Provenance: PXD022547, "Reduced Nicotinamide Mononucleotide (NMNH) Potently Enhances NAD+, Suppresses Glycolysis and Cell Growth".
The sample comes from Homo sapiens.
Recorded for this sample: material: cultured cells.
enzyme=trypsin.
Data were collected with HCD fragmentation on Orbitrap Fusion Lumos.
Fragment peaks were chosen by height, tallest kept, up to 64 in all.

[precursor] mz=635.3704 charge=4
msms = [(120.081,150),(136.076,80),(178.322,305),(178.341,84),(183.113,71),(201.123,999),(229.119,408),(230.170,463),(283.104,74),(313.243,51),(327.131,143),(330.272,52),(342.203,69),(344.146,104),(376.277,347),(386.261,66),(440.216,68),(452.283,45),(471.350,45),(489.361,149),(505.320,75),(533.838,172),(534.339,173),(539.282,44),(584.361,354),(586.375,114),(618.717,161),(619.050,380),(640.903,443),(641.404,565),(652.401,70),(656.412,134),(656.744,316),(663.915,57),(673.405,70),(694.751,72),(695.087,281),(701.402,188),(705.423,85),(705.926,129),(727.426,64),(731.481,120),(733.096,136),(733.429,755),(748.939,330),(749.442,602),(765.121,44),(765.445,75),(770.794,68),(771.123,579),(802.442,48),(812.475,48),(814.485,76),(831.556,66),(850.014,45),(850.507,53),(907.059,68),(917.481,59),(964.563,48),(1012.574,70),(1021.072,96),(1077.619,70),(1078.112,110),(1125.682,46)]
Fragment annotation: 376.277 -> y1, 505.320 -> y2, 533.838 -> y5^2, 584.361 -> y6^2, 640.903 -> y7^2, 705.423 -> y8^2, 748.939 -> y9^2, 618.717 -> y10^3, 656.412 -> y11^3, 694.751 -> y12^3, 733.096 -> y13^3, 770.794 -> y14^3, 229.119 -> b2, 342.203 -> b3, 201.123 -> a2, 344.146 -> int LDD, 586.375 -> int DLK(tmt), 673.405 -> int DLK(tmt)S, 701.402 -> int DDLK(tmt), 120.081 -> F immonium, 230.170 -> tag ion, 534.339 -> y5^2 13C, 641.404 -> y7^2 13C, 705.926 -> y8^2 13C
Likeliest peptide: DLLDDLK(tmt)SELTGK(tmt)FEK(tmt)
Probability: 0.99
Molecular formula: C106[13C]12H195N22[15N]3O35
Monoisotopic mass: 2537.4561 Da
Intensity explained: 51%
Bond coverage: 12 of 15
Precursor neutral mass: 2537.452 Da
Residues whose order the peaks leave open: D1-L2, G12-F14